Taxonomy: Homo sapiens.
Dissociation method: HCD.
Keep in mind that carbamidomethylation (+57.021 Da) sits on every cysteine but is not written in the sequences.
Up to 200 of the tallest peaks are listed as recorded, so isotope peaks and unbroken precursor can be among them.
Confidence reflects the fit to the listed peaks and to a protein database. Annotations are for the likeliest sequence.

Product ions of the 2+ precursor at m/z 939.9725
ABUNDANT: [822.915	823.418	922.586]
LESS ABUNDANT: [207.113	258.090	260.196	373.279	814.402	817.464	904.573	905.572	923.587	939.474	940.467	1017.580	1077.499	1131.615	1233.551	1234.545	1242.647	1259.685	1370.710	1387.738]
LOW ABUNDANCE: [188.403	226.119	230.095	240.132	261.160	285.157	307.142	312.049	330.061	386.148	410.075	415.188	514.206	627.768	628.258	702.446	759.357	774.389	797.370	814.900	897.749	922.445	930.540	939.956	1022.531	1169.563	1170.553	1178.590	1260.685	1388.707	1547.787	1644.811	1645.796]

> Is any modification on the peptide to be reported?
No modifications to list.

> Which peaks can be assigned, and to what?
a2 (207.113) | int. PC-28 (230.095) | int. PC (258.090) | y2 (260.196) | y3 (373.279) | int. PCQ (386.148) | int. PCQQ (514.206) | y13^2+ (774.389) | y14-17^2+ (814.402) | y14-17^2+ iso1 (814.900) | y7 (817.464) | y14^2+ (822.915) | y14^2+ iso1 (823.418) | y8 (930.540) | y9 (1017.580) | y10 (1131.615) | y11-17 (1242.647) | y11 (1259.685) | y11 iso1 (1260.685) | y12-17 (1370.710) | y12 (1387.738) | y14 (1644.811)

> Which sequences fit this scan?
SFPCQQNSLDESILLK
Assignment confidence: firm, 99%

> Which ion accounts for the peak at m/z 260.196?
m/z 260.196 is y2: the last 2 residues (LK), charge 1+.

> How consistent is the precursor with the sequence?
Computed m/z 939.9669, giving +5.9 ppm error.

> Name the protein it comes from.
Hexokinase-2 (HK2, P52789), residues 603 to 618.